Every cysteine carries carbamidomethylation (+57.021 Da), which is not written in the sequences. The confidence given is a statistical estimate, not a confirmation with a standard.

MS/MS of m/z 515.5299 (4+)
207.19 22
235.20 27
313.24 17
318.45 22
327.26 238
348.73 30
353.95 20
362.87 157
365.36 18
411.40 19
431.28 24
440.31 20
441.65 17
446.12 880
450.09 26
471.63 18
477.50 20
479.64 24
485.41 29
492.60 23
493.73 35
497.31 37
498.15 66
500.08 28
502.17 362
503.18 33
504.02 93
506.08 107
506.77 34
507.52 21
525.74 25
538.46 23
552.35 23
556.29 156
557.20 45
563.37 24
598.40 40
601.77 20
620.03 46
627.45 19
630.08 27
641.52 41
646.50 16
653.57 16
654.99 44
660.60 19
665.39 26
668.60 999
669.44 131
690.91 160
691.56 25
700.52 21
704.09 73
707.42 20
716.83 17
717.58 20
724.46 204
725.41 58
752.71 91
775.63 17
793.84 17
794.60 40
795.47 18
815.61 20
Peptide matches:
#1 NKLEAPAPIDRNIYVMSK (prob. 99%)
PTMs: none | Chemical formula: C91H151N25O27S | Theoretical neutral mass: 2058.0932 Da | Precursor neutral mass: 2058.090 Da
Peak labels: 327.26 = b6++; 362.87 = b7++; 446.12 = y11+++; 485.41 = b4; 502.17 = y13+++; 506.08 = y8++; 556.29 = b5; 557.20 = b5 isotope; 620.03 = y10++; 668.60 = y11++; 704.09 = y12++; 724.46 = b7; 725.41 = b7 isotope; 752.71 = y13++

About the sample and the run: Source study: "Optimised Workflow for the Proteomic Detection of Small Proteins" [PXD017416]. Organism(s): Bacillus subtilis subsp. subtilis str. 168. Sample conditions: strain: 168 trp+; material: cells (intracellular proteins); extract: Lys-C digest; method: LTQ Orbitrap Elite, CID. MS2 fragmentation method: CID. Expect fragment mass errors of up to 0.5 m/z.